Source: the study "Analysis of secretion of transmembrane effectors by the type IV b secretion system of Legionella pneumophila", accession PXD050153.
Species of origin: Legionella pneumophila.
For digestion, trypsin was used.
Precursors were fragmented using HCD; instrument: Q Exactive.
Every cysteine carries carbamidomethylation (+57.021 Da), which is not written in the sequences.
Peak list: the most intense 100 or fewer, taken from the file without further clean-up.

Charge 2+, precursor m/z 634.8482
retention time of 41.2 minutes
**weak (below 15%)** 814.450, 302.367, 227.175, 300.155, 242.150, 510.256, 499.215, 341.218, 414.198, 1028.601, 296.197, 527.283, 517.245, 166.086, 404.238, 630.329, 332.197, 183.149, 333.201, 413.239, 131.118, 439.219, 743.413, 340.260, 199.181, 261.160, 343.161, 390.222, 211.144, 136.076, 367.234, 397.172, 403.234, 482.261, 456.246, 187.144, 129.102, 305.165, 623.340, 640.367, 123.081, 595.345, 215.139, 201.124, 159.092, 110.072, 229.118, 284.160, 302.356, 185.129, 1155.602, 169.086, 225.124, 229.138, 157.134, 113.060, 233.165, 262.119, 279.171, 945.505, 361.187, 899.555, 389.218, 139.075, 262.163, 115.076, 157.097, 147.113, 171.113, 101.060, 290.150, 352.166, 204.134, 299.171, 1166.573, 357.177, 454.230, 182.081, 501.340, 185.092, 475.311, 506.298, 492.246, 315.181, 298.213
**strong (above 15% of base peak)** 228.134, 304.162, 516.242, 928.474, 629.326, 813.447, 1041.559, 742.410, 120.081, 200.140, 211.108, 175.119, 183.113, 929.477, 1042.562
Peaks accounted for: [(175.119, "y1 +R"), (304.162, "y2 +E"), (516.242, "y4 +PD"), (629.326, "y5 +L"), (742.410, "y6 +L"), (813.447, "y7 +A"), (928.474, "y8 +D"), (1041.559, "y9 +L"), (1155.602, "y10 +N"), (228.134, "b2 +LN"), (341.218, "b3 +L"), (456.246, "b4 +D"), (527.283, "b5 +A"), (640.367, "b6 +L"), (499.215, "y4-NH3"), (211.108, "b2-NH3"), (439.219, "b4-NH3"), (510.256, "b5-NH3"), (623.340, "b6-NH3"), (200.140, "a2"), (157.134, "int(AL-CO)"), (183.149, "int(LP-CO)"), (185.129, "int(AL)"), (199.181, "int(LL-CO)"), (201.124, "int(LD-CO)"), (211.144, "int(LP)"), (227.175, "int(LL)"), (229.118, "int(LD)"), (298.213, "int(ALL)"), (300.155, "int(LDA)"), (343.161, "int(NLD)"), (413.239, "int(LDAL)"), (414.198, "int(NLDA)"), (229.138, "b2 M+1"), (305.165, "y2 M+1"), (517.245, "y4 M+1"), (630.329, "y5 M+1"), (743.413, "y6 M+1"), (814.450, "y7 M+1"), (929.477, "y8 M+1"), (1042.562, "y9 M+1")]
Assignment: LNLDALLPDER (prob. 99%)
Mods: none
Chemical formula: C55H93N15O19
Calculated mass: 1267.6772 Da
Mass error: +3.6 ppm
Cleavages seen: 9 of 10
Neutral mass: 1267.682 Da
Cleavage: one end was not made by the enzyme
Stretches of unproven order: P8-D9